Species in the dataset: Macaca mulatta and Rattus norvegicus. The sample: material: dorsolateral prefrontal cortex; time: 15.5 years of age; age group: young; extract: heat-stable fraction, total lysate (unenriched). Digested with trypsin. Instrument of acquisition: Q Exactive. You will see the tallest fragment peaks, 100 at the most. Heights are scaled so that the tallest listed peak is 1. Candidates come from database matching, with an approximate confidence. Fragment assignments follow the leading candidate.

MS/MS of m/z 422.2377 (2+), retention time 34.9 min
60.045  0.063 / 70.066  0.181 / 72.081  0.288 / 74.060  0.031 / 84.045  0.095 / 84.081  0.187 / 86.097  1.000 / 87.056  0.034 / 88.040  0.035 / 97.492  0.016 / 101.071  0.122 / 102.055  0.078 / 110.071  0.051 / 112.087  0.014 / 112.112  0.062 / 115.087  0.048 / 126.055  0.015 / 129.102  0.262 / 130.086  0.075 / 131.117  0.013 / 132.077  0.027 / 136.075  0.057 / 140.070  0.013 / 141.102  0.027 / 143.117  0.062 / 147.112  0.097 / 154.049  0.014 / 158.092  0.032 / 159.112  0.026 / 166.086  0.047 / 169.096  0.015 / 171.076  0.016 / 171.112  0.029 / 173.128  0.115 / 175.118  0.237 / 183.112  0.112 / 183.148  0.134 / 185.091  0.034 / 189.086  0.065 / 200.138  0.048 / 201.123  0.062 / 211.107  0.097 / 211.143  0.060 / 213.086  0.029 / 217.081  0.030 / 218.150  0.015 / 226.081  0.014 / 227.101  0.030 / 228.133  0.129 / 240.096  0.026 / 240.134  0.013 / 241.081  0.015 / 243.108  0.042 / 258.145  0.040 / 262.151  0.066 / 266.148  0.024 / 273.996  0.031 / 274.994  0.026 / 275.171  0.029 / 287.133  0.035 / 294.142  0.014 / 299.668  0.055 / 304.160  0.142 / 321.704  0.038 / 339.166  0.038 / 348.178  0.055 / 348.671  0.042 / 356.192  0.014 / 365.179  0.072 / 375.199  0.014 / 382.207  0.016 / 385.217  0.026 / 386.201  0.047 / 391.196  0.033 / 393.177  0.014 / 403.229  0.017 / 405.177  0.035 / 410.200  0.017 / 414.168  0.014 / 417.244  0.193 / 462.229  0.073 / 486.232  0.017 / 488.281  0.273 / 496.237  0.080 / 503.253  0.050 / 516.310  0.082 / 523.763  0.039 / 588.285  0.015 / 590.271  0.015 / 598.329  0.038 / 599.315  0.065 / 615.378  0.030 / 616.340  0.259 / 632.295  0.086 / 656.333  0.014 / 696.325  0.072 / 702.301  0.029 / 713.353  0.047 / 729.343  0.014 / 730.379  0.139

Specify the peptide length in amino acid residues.
Peptide length = 7 residues.

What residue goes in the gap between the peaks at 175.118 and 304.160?
Between the peaks lies a gap of 129.042, matching glutamate (E), for which the residue mass is 129.043.

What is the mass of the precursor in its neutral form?
From (m/z − 1.00728) × 2 we get 842.461 Da.

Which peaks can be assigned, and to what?
mz,ion
175.118,y(1)
304.160,y(2)
417.244,y(3)
488.281,y(4)
616.340,y(5)
730.379,y(6)
228.133,b(2)
356.192,b(3)
158.092,y(1)-NH3
287.133,y(2)-NH3
598.329,y(5)-H2O
599.315,y(5)-NH3
299.668,y(5)-H2O^2+
713.353,y(6)-NH3
211.107,b(2)-NH3
339.166,b(3)-NH3
410.200,b(4)-NH3
200.138,a(2)
243.108,internal-NQ
84.045,immonium E-H2O
86.097,immonium L/I
87.056,immonium N
101.071,immonium Q
102.055,immonium E
112.087,immonium R-NH3

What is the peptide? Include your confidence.
LNQAIER
Match probability: 99%

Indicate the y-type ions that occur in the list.
y1, y2, y3, y4, y5 and y6.

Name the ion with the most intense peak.
The peak at m/z 86.097 belongs to immonium L/I, i.e. the immonium ion of leucine or isoleucine.

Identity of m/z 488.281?
Peak at m/z 488.281, assigned y(4): the last 4 residues (AIER), charge 1+.

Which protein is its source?
Nuclear distribution protein nudE-like 1 (Ndel1, Q78PB6, Rattus norvegicus), residues 143 to 149 (not unique: other genes encoding it, 7).